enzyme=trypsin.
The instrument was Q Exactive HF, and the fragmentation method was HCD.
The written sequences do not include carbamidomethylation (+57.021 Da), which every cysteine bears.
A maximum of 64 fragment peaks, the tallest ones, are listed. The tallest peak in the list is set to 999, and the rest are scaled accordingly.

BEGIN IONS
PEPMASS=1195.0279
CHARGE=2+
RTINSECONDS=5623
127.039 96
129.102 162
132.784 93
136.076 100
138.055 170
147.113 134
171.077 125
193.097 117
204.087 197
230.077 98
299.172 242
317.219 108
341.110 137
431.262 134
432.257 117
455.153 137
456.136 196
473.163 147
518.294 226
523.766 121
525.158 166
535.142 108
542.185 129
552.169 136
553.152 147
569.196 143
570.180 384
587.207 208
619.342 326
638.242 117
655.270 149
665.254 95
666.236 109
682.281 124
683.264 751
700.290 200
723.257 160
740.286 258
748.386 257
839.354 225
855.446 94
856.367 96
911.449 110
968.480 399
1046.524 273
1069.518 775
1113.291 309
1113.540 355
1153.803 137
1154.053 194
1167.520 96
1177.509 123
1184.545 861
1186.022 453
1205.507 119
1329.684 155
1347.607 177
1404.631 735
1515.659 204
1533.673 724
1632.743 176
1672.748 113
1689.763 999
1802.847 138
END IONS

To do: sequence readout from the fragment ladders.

Converting the precursor at m/z 1195.0279 (2+) to neutral mass gives 2388.041 Da.

With water plus a proton (19.018) as the starting point, the y ladder from the C-terminus reads:
y1 147.113: +128.095 = K
y3 317.219: +170.106 = a mass that would fit A + V, or G + L/I
y4 431.262: +114.043 = N
y5 518.294: +87.032 = S
y6 619.342: +101.048 = T
y7 748.386: +129.044 = E
y8 911.449: +163.063 = Y
y10 1069.518: +158.069 = a mass that would fit A + S, or G + T
y11 1184.545: +115.027 = possibly D
y12 1347.607: +163.062 = Y
y13 1404.631: +57.024 = G
y14 1533.673: +129.042 = E
y15 1632.743: +99.070 = V
y16 1689.763: +57.020 = G
y17 1802.847: +113.084 = L/I
Gap from the last y ion to MH+: 586.20 = a gap that this step does not resolve

b ladder, read from the N-terminal end, beginning with a proton (1.007):
b ion 473.163: +472.156 = a gap that this step does not resolve
b ion 587.207: +114.044 = N
b ion 700.290: +113.083 = L/I
b ion 1205.507: +505.217 = a gap that this step does not resolve

Sequence with mass gaps: [472.156 Da]NLGVEGY[115.027 Da][158.069 Da]YETSN[170.106 Da]K. L = Leu or Ile.

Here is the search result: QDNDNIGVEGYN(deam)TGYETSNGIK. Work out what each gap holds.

472.156: QDND, 472.155 by calculation
115.027: N(deam), 115.027 by calculation
158.069: TG, 158.069 by calculation
170.106: GI, 170.106 by calculation
The peptide's calculated mass is 2388.035 Da.

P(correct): 99%
Assignments: 147.113 is y1 +K, 317.219 is y3 +GI, 431.262 is y4 +N, 518.294 is y5 +S, 619.342 is y6 +T, 748.386 is y7 +E, 911.449 is y8 +Y, 1069.518 is y10 +TG, 1184.545 is y11 +N(deam), 1347.607 is y12 +Y, 1404.631 is y13 +G, 1533.673 is y14 +E, 1632.743 is y15 +V, 1689.763 is y16 +G, 1802.847 is y17 +I, 473.163 is b4, 587.207 is b5 +N, 700.290 is b6 +I, 1205.507 is b11, 129.102 is y1-H2O, 1167.520 is y11-NH3, 1515.659 is y14-H2O, 1672.748 is y16-NH3, 341.110 is b3-NH3, 455.153 is b4-H2O, 456.136 is b4-NH3, 569.196 is b5-H2O, 570.180 is b5-NH3, 682.281 is b6-H2O, 683.264 is b6-NH3, 740.286 is b7-NH3, 839.354 is b8-NH3, 1177.509 is a11, 1186.022 is precursor-H2O^2+, 230.077 is DN internal, 136.076 is imm(Y)